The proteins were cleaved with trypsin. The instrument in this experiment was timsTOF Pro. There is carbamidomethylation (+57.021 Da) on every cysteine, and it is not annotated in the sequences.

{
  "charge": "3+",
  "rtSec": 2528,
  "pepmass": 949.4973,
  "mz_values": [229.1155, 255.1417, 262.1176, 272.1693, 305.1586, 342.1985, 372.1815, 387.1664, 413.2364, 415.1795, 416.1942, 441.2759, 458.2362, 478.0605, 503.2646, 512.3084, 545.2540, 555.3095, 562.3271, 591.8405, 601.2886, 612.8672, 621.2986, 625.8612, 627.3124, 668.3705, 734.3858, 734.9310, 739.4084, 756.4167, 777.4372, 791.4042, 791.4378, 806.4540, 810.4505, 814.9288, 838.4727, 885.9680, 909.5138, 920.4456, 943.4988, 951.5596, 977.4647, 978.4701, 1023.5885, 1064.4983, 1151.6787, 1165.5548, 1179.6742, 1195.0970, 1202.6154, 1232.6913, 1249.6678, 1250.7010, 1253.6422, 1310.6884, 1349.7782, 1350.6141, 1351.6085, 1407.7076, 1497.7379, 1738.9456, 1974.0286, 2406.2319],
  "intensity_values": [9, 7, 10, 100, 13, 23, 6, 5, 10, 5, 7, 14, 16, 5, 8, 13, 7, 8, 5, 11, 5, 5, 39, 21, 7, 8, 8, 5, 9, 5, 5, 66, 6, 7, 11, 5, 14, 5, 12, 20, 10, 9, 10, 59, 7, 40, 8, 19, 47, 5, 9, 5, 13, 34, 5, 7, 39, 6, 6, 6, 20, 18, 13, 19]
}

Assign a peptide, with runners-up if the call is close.
VELVASDRPVIAVFGGATSGEGLYADPR (confidence 99%)

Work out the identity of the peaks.
229.1155 = b2, 255.1417 = y2-NH3, 262.1176 = FGG internal, 272.1693 = y2, 342.1985 = b3, 413.2364 = ELVA internal, 441.2759 = b4, 458.2362 = y4, 512.3084 = b5, 621.2986 = y5, 625.8612 = b12++, 734.3858 = y6, 777.4372 = b15++, 791.4042 = y7, 920.4456 = y8, 943.4988 = parent-H2O+++, 977.4647 = y9, 1064.4983 = y10, 1151.6787 = a11, 1165.5548 = y11, 1179.6742 = b11, 1195.0970 = y24-NH3++, 1232.6913 = b12-H2O, 1250.7010 = b12, 1349.7782 = b13, 1350.6141 = y14, 1351.6085 = y14 isotope, 2406.2319 = y24

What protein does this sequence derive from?
Aminomethyltransferase family protein (CCNA_00389, A0A0H3C3H4), residues 92 to 119.